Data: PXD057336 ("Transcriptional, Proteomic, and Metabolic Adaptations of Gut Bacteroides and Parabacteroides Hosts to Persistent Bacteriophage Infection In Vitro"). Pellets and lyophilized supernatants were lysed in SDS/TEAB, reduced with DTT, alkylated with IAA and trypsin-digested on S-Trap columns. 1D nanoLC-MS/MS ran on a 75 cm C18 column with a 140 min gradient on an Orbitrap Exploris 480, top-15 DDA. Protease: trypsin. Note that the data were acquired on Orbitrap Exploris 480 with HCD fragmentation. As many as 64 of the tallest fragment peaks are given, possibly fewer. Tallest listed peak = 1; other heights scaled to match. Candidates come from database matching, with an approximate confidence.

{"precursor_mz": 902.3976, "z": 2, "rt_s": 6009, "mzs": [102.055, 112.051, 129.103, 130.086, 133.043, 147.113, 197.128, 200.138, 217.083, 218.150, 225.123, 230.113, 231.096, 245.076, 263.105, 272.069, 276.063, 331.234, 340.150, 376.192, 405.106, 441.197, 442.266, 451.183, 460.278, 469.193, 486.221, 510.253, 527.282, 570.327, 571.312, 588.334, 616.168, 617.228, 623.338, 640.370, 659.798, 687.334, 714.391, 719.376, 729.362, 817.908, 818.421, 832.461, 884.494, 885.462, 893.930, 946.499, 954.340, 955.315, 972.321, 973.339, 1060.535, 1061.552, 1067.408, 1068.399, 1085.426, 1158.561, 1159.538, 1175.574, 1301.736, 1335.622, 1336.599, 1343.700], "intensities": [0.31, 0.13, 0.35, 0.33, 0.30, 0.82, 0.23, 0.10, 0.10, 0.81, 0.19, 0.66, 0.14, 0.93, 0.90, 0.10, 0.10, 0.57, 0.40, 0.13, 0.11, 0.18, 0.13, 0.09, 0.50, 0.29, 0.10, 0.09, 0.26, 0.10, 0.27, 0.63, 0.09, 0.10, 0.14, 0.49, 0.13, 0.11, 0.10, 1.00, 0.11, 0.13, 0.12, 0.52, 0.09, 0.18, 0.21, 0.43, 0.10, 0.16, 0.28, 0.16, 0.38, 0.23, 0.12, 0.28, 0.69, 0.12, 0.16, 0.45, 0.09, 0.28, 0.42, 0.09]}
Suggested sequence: (-17.03)-QIDEC(+57.02)DNNLMQELAK
Est. probability: 99%
Calculated mass: 1802.7815 Da
Precursor error: -0.5 ppm
Explained intensity: 63%
Cleavages seen: 12 of 14
Neutral mass: 1802.781 Da
Residues the ladder does not order: Q1-I2, D6-N7
Ion assignments: [(719.376, "y6"), (245.076, "int(DE)"), (147.113, "y1"), (218.150, "y2"), (1085.426, "b9"), (588.334, "y5"), (331.234, "y3"), (832.461, "y7"), (460.278, "y4"), (1175.574, "y10"), (946.499, "y8"), (340.150, "b3"), (129.103, "y1-18"), (130.086, "y1-17"), (102.055, "immonium E"), (133.043, "immonium C(cam)"), (469.193, "b4"), (1068.399, "b9-17"), (571.312, "y5-17"), (197.128, "a2"), (225.123, "b2"), (441.197, "a4"), (955.315, "b8-17"), (442.266, "y4-18"), (659.798, "y11-17^2+"), (1067.408, "b9-18"), (405.106, "int(DEC(+57.02))"), (200.138, "y2-18"), (570.327, "y5-18"), (276.063, "int(C(+57.02)D)"), (217.083, "int(DE-28)"), (451.183, "b4-18")]